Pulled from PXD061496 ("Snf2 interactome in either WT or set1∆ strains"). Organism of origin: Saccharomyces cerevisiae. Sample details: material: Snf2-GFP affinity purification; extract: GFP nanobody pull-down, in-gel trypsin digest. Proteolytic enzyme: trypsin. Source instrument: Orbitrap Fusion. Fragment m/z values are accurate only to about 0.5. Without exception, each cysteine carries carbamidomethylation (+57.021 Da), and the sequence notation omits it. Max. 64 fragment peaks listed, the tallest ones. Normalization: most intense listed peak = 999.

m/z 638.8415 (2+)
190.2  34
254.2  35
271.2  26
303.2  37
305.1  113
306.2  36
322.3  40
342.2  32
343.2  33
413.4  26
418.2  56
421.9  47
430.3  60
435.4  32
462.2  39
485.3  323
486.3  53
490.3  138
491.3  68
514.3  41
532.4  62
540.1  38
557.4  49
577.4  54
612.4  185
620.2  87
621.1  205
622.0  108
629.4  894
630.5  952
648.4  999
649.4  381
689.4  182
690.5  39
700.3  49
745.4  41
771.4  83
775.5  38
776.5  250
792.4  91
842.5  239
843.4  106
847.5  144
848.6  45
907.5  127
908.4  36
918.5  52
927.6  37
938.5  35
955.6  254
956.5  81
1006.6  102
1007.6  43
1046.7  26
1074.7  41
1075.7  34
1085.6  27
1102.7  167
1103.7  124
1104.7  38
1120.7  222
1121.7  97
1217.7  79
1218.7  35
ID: RNVSGDAAALFR
Confidence in the match: firm, 99%
PTMs: none; Chemical formula: C54H89N19O17; Mass error: +0.1 ppm; Intensity explained: 58%; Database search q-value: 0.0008; Protein: SWI/SNF complex subunit SWI3 (SWI3, P32591); Protein positions: 369-380; Organism: Saccharomyces cerevisiae
Peak assignments:
b2-NH3+	254.2
b2+	271.2
y2-NH3+	305.1
y2+	322.3
a3+	342.2
y3-NH3+	418.2
y3+	435.4
b5+	514.3
y5+	577.4
b6-NH3+	612.4
b6+	629.4
y6+	648.4
y6+ isotope	649.4
b7+	700.3
y7-H2O+	745.4
b8+	771.4
b9+	842.5
b9+ isotope	843.4
y9+	907.5
y9+ isotope	908.4
a10+	927.6
b10-NH3+	938.5
b10+	955.6
b10+ isotope	956.5
y10+	1006.6
y10+ isotope	1007.6
a11+	1074.7
b11-NH3+	1085.6
b11+	1102.7
b11+ isotope	1103.7
y11+	1120.7
y11+ isotope	1121.7